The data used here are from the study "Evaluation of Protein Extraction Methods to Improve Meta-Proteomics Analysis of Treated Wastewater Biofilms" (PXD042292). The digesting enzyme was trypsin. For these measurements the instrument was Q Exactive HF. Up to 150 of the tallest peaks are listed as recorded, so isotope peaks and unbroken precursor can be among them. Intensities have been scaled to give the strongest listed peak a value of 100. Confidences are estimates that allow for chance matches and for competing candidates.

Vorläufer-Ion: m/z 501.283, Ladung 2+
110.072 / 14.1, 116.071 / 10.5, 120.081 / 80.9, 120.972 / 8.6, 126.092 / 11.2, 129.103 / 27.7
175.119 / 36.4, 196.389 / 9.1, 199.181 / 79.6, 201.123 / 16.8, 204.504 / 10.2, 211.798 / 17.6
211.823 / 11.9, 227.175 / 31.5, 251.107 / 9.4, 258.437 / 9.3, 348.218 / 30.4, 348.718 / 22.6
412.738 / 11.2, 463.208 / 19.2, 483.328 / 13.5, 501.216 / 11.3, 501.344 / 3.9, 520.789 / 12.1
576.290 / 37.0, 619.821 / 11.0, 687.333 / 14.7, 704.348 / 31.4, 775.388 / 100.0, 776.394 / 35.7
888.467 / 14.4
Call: LLAQIC(+57.02)QR
Estimated probability: 99%
Alternative assignments: none close
PTMs: carbamidomethylation on C6
Formula: C42H76N14O12S
Calculated mass: 1000.5488 Da
Bond coverage: 6 of 7
Protein match: Exoribonuclease 2 (rnb, Q8X7D6)
Position in protein: 339-346
Precursor neutral mass: 1000.551 Da
Assigned peaks: 175.119 is y1 | 199.181 is a2 | 227.175 is b2 | 463.208 is y3 | 576.290 is y4 | 704.348 is y5 | 775.388 is y6 | 776.394 is y6 isotope | 888.467 is y7